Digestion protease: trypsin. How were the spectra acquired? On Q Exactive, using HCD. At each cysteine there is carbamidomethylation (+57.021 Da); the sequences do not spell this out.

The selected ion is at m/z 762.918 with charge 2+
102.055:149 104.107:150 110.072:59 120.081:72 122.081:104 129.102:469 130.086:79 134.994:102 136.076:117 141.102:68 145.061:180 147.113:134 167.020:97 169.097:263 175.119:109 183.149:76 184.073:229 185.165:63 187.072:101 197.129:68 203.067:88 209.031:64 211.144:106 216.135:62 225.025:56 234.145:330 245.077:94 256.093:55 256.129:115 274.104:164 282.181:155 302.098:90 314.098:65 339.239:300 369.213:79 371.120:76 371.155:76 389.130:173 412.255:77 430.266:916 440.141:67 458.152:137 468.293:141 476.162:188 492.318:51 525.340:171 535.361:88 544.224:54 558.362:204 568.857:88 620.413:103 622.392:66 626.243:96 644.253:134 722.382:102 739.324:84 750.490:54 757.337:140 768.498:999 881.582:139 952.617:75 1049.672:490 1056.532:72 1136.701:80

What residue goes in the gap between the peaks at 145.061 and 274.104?
The difference is 129.043, which corresponds to glutamate (E), residue mass 129.043.

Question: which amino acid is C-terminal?
It is lysine (K).

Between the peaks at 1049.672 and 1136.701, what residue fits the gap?
The observed gap, 87.029, agrees with the residue mass of serine (S), 87.032.

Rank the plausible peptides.
SGEDSPALPIKPVSK (prob. 99%)

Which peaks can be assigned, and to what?
102.055: imm E, 129.102: y1-H2O+, 130.086: y1-NH3+, 141.102: internal PA-CO, 145.061: b2+, 147.113: y1+, 169.097: internal PA, 183.149: internal LP-CO, 187.072: internal GE, 197.129: internal PV, 203.067: internal DS, 211.144: internal LP, 216.135: y2-H2O+, 234.145: y2+, 245.077: internal ED, 256.093: b3-H2O+, 256.129: internal SPA, 274.104: b3+, 282.181: internal PAL, 302.098: internal GED, 339.239: internal PIK, 369.213: internal SPAL, 371.120: b4-H2O+, 371.155: internal DSPA, 389.130: b4+, 412.255: y4-H2O+, 430.266: y4+, 458.152: b5-H2O+, 476.162: b5+, 492.318: internal PALPI, 525.340: y10++, 535.361: internal PIKPV, 558.362: y5+, 568.857: y11++, 620.413: internal PALPIK, 622.392: internal PIKPVS, 626.243: b7-H2O+, 644.253: b7+, 739.324: b8-H2O+, 750.490: y7-H2O+, 757.337: b8+, 768.498: y7+, 881.582: y8+, 952.617: y9+, 1049.672: y10+, 1136.701: y11+